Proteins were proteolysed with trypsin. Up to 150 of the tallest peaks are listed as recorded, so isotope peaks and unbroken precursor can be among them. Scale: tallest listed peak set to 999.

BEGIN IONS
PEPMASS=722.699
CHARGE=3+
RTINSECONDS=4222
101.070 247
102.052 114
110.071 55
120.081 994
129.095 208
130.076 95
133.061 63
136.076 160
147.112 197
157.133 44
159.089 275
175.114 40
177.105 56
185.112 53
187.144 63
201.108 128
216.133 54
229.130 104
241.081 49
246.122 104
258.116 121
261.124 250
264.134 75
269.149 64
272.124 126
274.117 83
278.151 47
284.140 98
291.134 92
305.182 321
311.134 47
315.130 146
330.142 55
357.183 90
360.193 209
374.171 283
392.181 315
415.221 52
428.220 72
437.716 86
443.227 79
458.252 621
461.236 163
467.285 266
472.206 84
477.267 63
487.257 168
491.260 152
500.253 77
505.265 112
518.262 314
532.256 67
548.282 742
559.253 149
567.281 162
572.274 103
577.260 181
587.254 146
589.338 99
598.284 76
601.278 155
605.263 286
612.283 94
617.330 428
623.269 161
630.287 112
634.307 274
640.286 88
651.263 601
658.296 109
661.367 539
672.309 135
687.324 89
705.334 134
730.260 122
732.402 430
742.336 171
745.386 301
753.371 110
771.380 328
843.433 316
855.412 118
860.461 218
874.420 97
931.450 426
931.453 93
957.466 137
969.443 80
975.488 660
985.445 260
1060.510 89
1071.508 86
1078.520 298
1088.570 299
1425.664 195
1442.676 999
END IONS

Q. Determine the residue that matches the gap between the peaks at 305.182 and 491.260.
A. That is a gap of 186.078, so it matches tryptophan (W) (residue mass 186.079).

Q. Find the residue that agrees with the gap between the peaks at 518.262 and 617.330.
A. Gap: 99.068 | Match: valine (V) | Residue mass: 99.068

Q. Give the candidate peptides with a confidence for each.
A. PYVTGVQEGFLDQAIGWASK
Reliability: confident

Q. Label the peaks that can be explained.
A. immonium Q at 101.070; immonium F at 120.081; immonium Y at 136.076; y1 at 147.112; immonium W at 159.089; y2-H2O at 216.133; b2 at 261.124; y3 at 305.182; int. QEG at 315.130; b3 at 360.193; b4-H2O at 443.227; b4 at 461.236; y4 at 491.260; b5-H2O at 500.253; b5 at 518.262; y5 at 548.282; a6 at 589.338; b6 at 617.330; y6 at 661.367; y7 at 732.402; b7 at 745.386; y8-NH3 at 843.433; y8 at 860.461; b8 at 874.420; b9 at 931.453; y9-H2O at 957.466; y9 at 975.488; b10-H2O at 1060.510; b10 at 1078.520; y10 at 1088.570

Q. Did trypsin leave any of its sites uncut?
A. No missed sites.

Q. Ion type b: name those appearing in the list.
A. b2, b3, b4, b5, b6, b7, b8, b9 and b10.

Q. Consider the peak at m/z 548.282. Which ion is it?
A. The peak at m/z 548.282 comes from y5, that is, the last 5 residues (GWASK), charge 1+.